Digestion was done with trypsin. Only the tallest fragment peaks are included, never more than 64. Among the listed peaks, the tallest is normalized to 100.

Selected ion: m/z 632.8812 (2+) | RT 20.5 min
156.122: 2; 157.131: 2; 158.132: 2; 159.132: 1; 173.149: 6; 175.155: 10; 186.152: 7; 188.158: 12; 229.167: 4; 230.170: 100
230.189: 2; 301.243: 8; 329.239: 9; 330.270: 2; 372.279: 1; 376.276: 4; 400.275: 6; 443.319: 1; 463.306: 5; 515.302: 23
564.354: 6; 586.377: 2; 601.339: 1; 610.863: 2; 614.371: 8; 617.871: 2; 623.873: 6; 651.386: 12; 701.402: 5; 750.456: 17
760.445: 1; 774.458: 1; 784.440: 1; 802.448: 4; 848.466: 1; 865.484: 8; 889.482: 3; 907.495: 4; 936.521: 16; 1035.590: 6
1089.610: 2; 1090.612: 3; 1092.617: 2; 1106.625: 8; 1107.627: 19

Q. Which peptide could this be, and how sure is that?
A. [TMT6plex]-VADVSTSK[TMT6plex]
Posterior probability: 0.99

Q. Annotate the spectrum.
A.
y1 376.276
y2 463.306
y3 564.354
y4 651.386
y5 750.456
y6 865.484
y7 936.521
b1 329.239
b2 400.275
b3 515.302
b4 614.371
b5 701.402
b6 802.448
b7 889.482
b6-H2O 784.440
a1 301.243
a2 372.279
a4 586.377
a6 774.458
precursor-H2O^2+ 623.873
whole tag 230.170

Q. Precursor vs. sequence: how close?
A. Computed m/z 632.8793, giving +3.0 ppm error.

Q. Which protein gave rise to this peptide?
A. Eukaryotic translation initiation factor 5A (HaLaN_02885, A0A699YEX4, Haematococcus lacustris), residues 42 to 49.